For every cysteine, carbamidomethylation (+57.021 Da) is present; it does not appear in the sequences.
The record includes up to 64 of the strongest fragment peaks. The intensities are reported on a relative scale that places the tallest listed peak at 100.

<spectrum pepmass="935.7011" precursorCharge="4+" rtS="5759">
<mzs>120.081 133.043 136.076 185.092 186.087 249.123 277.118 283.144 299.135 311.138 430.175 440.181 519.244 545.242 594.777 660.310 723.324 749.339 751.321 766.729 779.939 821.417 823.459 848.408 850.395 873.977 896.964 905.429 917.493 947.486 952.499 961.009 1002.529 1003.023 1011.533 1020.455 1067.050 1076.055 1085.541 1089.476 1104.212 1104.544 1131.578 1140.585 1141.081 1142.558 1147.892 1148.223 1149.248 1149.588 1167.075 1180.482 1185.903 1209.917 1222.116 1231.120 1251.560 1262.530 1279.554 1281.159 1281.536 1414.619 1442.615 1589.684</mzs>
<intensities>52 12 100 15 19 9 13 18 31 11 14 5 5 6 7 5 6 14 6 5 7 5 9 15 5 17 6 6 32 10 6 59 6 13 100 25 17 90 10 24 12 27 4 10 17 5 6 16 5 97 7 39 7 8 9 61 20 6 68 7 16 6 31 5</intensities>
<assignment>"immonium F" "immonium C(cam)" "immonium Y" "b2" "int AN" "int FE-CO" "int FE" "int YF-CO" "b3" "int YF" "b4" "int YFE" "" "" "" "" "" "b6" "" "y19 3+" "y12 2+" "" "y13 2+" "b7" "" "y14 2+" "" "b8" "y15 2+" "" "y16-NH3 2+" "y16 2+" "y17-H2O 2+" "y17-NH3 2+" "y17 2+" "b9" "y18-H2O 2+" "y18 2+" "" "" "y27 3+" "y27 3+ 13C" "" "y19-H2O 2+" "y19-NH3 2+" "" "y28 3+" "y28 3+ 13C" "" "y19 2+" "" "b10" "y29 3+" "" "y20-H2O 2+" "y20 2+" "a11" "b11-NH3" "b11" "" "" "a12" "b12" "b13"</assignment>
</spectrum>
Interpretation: (+42.01)-AANMYRVGDCVYFETSSTSPYQIRRIEELNK
Est. probability: 99%
Share of listed intensity explained: 89%
Bond coverage: 17 of 30
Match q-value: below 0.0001
Source protein: Metastasis-associated protein MTA3 (LOC113504993, A0A7E5WRR6)
Position in protein: 2-32
Species: Trichoplusia ni
Order taken from the database: A1-A2, Y5-R6, P20-K31

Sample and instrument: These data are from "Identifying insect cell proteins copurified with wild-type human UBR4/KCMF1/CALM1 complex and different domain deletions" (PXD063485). The biological material was derived from Trichoplusia ni. Sample conditions: strain: High Five cells; material: purified recombinant human UBR4/KCMF1/CALM1 complex with copurified insect proteins; extract: HisTrap affinity and size-exclusion purification. The protein sample was treated with trypsin for digestion. The measurements used Orbitrap Exploris 480 as the mass spectrometer and HCD for fragmentation.